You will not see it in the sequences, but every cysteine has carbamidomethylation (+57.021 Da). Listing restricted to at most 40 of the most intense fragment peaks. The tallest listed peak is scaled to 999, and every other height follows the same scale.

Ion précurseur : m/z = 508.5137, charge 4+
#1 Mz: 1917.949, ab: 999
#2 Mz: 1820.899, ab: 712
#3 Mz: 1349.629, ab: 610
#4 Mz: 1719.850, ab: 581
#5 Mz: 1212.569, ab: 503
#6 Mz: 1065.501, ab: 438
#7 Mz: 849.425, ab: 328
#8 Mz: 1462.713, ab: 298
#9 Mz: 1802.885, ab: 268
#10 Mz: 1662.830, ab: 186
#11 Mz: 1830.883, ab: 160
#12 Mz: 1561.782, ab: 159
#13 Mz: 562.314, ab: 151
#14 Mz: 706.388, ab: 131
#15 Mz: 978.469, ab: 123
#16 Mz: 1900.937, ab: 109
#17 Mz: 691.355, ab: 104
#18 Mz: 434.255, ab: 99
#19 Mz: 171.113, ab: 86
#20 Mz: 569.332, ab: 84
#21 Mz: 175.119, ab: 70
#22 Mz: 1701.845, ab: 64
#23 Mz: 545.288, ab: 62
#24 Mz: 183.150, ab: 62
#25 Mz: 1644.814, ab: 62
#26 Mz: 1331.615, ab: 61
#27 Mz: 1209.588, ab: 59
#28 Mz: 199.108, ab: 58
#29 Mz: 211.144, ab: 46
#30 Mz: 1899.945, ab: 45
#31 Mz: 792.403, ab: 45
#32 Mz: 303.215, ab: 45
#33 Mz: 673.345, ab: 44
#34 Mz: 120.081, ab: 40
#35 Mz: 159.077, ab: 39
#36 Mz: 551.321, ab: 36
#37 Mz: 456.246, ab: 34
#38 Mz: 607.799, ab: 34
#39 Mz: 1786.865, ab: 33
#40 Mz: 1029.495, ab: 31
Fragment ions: {"1917.949": "y17+", "1820.899": "y16+", "1349.629": "y11+", "1719.850": "y15+", "1212.569": "y10+", "1065.501": "y9+", "849.425": "y7+", "1462.713": "y12+", "1802.885": "y16-H2O+", "1662.830": "y14+", "1561.782": "y13+", "562.314": "y4+", "978.469": "y8+", "1900.937": "y17-NH3+", "691.355": "y5+", "434.255": "y3+", "171.113": "int(PT-CO)", "569.332": "b6+", "175.119": "y1+", "1701.845": "y15-H2O+", "545.288": "y4-NH3+", "183.150": "a2+", "1644.814": "y14-H2O+", "1331.615": "y11-H2O+", "199.108": "int(PT)", "211.144": "b2+", "1899.945": "y17-H2O+", "792.403": "y6+", "303.215": "y2+", "673.345": "y5-H2O+", "120.081": "immonium F", "159.077": "int(TG)", "551.321": "b6-H2O+", "456.246": "int(PTGTV)"}
Rank 1: LPTGTVLHFSEGTEQMKR
Posterior probability: 0.99
Alternative assignments: none
Elemental formula: C88H143N25O28S; Precursor mass error: +0.1 ppm; Matched intensity: 94%; Taxon: Trichoplusia ni; Neutral mass: 2030.026 Da; Stretches of unproven order: none

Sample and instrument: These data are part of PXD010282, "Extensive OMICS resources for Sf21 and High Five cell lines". Species in the dataset: Spodoptera frugiperda and Trichoplusia ni. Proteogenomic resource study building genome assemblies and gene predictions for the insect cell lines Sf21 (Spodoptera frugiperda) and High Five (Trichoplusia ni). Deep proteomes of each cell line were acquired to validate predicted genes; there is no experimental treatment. Sample conditions: strain: High Five; material: cells; extract: tryptic peptides, high pH reversed-phase prefractionated; method: MaxQuant Andromeda peak list, HCD FTMS. Cleaved with trypsin. Charge deconvolution was applied to those fragments whose charge was readable.